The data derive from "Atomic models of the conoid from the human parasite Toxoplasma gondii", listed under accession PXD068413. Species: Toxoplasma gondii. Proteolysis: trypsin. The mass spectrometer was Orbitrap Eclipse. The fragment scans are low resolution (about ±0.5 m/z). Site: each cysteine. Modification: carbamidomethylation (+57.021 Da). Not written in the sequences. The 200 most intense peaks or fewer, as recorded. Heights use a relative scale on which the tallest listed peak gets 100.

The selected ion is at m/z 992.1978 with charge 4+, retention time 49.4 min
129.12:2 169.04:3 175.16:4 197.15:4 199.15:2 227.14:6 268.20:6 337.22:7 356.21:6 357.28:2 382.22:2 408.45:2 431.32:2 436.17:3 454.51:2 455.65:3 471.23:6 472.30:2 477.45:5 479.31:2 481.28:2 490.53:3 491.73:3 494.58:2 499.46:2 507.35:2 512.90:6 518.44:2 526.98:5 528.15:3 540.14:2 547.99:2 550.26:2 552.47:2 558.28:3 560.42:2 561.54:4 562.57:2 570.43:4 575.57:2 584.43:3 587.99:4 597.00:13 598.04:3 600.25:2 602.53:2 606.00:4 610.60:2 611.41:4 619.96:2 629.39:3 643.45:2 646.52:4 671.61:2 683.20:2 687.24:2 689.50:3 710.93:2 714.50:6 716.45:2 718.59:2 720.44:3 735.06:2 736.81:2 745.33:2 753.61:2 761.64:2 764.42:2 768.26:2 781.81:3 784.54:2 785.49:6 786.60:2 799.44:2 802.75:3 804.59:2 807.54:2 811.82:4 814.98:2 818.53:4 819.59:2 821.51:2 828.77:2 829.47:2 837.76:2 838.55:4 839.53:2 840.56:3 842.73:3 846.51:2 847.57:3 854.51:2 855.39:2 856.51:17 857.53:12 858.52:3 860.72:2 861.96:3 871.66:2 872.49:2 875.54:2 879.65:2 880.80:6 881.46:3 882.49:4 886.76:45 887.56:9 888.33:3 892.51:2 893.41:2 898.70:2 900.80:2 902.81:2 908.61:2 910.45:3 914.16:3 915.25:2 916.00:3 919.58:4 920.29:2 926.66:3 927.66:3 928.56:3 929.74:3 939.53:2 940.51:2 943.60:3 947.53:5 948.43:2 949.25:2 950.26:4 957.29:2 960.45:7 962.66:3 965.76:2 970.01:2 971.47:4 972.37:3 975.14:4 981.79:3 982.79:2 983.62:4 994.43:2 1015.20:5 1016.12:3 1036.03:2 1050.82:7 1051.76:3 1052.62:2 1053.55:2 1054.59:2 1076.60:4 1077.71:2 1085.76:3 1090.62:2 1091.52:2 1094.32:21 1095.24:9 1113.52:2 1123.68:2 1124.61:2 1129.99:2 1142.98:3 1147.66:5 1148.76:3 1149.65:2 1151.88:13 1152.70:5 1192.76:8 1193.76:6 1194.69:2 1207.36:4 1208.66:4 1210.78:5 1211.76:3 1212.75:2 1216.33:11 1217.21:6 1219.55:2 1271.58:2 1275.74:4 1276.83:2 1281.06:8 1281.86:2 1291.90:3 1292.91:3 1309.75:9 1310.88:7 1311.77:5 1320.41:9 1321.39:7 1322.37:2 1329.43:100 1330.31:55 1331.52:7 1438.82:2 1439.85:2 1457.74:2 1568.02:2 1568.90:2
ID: GKEEQAAAAPVASVPEEN(deam)SASSATDEYQAEEEEEQKR
Reliability: 50%
Lower-ranked matches: GKEEQAAAAPVASVPEENSASSATDEYQ(deam)AEEEEEQKR - 25%
Observed mass: 3964.762 Da
Assigned peaks, taking the likeliest candidate: 175.16 (y1), 431.32 (y3), 560.42 (y4), 597.00 (b13-18(2+)), 643.45 (b6), 689.50 (y5), 785.49 (b8), 786.60 (b8 13C), 818.53 (y6), 819.59 (y6 13C), 856.51 (b9), 857.53 (b9 13C), 886.76 (y23(3+)), 947.53 (y7), 948.43 (y7 13C), 1076.60 (y8), 1077.71 (y8 13C), 1094.32 (y19(2+)), 1123.68 (b12), 1124.61 (b12 13C), 1147.66 (y9), 1148.76 (y9 13C), 1151.88 (y20(2+)), 1216.33 (y21(2+)), 1309.75 (b14), 1310.88 (b14 13C), 1320.41 (y23-18(2+) or y23-17(2+)), 1329.43 (y23(2+))